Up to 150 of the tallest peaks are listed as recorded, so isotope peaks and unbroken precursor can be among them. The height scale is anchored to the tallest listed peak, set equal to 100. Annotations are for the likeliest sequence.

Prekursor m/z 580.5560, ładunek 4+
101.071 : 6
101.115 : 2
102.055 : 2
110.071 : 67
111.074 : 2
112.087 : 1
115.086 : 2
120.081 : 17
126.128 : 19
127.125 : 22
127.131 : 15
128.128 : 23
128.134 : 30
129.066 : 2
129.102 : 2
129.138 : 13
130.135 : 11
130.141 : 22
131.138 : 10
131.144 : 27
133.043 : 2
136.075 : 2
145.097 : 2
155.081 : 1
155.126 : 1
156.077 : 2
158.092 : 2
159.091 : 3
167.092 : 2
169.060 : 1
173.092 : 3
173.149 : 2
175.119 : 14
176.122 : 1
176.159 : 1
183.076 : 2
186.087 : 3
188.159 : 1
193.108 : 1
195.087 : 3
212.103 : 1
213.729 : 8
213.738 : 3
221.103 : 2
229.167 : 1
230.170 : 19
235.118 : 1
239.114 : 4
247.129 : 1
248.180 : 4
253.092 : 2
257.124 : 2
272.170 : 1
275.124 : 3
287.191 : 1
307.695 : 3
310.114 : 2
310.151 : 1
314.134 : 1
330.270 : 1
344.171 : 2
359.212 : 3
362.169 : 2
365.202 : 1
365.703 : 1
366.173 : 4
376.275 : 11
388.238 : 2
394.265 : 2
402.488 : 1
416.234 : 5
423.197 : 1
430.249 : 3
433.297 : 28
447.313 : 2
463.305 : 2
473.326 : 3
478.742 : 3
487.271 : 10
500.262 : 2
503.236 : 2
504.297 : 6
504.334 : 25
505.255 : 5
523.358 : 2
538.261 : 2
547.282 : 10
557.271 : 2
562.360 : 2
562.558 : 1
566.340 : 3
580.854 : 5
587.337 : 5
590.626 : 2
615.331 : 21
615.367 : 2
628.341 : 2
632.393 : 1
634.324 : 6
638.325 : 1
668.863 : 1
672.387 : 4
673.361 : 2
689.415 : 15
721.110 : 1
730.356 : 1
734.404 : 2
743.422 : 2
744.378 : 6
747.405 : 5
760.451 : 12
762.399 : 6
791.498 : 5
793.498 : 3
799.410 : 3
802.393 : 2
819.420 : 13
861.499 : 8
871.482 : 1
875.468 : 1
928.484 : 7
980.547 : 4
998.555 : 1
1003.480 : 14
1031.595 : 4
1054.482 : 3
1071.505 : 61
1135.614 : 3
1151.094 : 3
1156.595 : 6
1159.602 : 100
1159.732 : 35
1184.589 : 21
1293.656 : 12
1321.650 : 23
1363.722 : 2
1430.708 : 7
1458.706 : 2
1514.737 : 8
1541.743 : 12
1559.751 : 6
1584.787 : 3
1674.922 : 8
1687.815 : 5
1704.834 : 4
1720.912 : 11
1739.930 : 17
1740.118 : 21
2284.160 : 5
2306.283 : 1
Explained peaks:
376.275: y1
433.297: y2
504.334: y3
632.393: y4
689.415: y5
760.451: y6
861.499: y7
998.555: y8
1135.614: y9
1363.722: y11
359.212: b1
430.249: b2
487.271: b3
615.331: b4
762.399: b5
819.420: b6
478.742: b7 2+
1071.505: b8
1184.589: b9
1321.650: b10
1458.706: b11
1559.751: b12
1687.815: b14
615.367: y4-NH3
672.387: y5-NH3
743.422: y6-NH3
980.547: y8-H2O
673.361: y11-H2O 2+
802.393: b6-NH3
1054.482: b8-NH3
1541.743: b12-H2O
587.337: a4
734.404: a5
1156.595: a9
1293.656: a10
1430.708: a11
129.066: internal AG
145.097: internal TA-CO
155.081: internal TA-H2O
158.092: internal GQ-CO
167.092: internal GH-CO
173.092: internal TA
186.087: internal GQ
195.087: internal GH
221.103: internal HT-H2O
239.114: internal HT
247.129: internal HH-CO
253.092: internal HD
257.124: internal AGQ
275.124: internal HH
310.114: internal GHD
310.151: internal HTA
423.197: internal GHDI
503.236: internal HDIH
101.071: immonium Q
102.055: immonium E
110.071: immonium H
120.081: immonium F
230.170: cleaved tag
126.128: reporter ion
127.125: reporter ion
127.131: reporter ion
128.128: reporter ion
128.134: reporter ion
129.138: reporter ion
130.135: reporter ion
130.141: reporter ion
131.138: reporter ion
131.144: reporter ion
111.074: immonium H 13C
Match: [TMT6plex]-EAGQFGHDIHHTAGQAGK[TMT6plex]
Estimated confidence: near certain
Lower-ranked matches: none found
Mods: a TMT 6/10/11-plex tag on the N-terminus and a TMT 6/10/11-plex tag on K18
Monoisotopic mass: 2318.1922 Da
Precursor error: +1.2 ppm
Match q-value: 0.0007
From protein: Suprabasin (SBSN, Q6UWP8)
Protein positions: 418-435
Protein's organism: Homo sapiens
Observed mass: 2318.195 Da

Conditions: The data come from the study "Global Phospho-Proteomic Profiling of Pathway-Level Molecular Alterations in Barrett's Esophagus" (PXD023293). Sample species: Homo sapiens. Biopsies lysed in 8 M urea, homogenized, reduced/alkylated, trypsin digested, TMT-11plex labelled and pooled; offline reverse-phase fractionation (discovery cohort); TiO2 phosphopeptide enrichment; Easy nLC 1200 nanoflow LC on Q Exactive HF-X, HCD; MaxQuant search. Recorded for this sample: material: esophageal biopsy; multiplexed: Barrett's esophagus, paired adjacent normal and non-Barrett's control biopsies. The proteins were cleaved with trypsin. The peptides were measured on Q Exactive HF-X. Note that fragments of known charge are reported as if singly charged.